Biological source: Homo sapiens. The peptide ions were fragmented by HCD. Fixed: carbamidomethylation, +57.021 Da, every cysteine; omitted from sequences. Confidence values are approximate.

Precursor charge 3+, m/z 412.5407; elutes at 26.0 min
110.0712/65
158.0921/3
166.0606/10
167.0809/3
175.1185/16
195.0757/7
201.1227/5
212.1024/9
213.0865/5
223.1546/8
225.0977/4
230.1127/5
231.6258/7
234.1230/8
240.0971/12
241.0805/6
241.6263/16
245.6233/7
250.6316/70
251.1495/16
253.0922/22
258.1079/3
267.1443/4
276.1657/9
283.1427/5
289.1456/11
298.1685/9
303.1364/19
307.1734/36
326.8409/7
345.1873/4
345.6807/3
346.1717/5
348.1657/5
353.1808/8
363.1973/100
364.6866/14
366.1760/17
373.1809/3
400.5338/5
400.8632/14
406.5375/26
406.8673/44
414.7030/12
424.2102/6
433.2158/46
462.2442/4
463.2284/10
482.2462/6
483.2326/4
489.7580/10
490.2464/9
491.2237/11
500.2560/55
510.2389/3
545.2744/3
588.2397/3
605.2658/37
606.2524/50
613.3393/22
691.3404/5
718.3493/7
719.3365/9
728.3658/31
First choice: QELHDIHSTR
Confidence in the match: almost certain, 99%
Other contenders: nothing close
Mods: none | Theoretical neutral mass: 1234.6054 Da | Precursor mass error: -4.2 ppm | Share of listed intensity explained: 86% | Protein: Neuronal membrane glycoprotein M6-a (GPM6A, P51674) | Location: 260-269 | Taxon: Homo sapiens | Measured neutral mass: 1234.600 Da | Residues the ladder does not order: Q1-E2
Labelled peaks: 175.1185 y1 | 276.1657 y2 | 363.1973 y3 | 500.2560 y4 | 250.6316 y4²⁺ | 613.3393 y5 | 307.1734 y5²⁺ | 728.3658 y6 | 364.6866 y6²⁺ | 433.2158 y7²⁺ | 289.1456 y7³⁺ | 489.7580 y8²⁺ | 326.8409 y8³⁺ | 258.1079 b2 | 158.0921 y1-NH3 | 345.1873 y3-H2O | 346.1717 y3-NH3 | 482.2462 y4-H2O | 483.2326 y4-NH3 | 241.6263 y4-H2O²⁺ | 298.1685 y5-H2O²⁺ | 424.2102 y7-H2O²⁺ | 545.2744 y9-H2O²⁺ | 240.0971 b2-H2O | 241.0805 b2-NH3 | 353.1808 b3-H2O | 491.2237 b4-NH3 | 245.6233 b4-H2O²⁺ | 605.2658 b5-H2O | 606.2524 b5-NH3 | 303.1364 b5-H2O²⁺ | 718.3493 b6-H2O | 719.3365 b6-NH3 | 230.1127 a2 | 406.5375 parent-H2O³⁺ | 406.8673 parent-NH3³⁺ | 223.1546 int(LH-CO) | 225.0977 int(HS) | 251.1495 int(LH) | 253.0922 int(HD) | 366.1760 int(LHD) | 110.0712 H immonium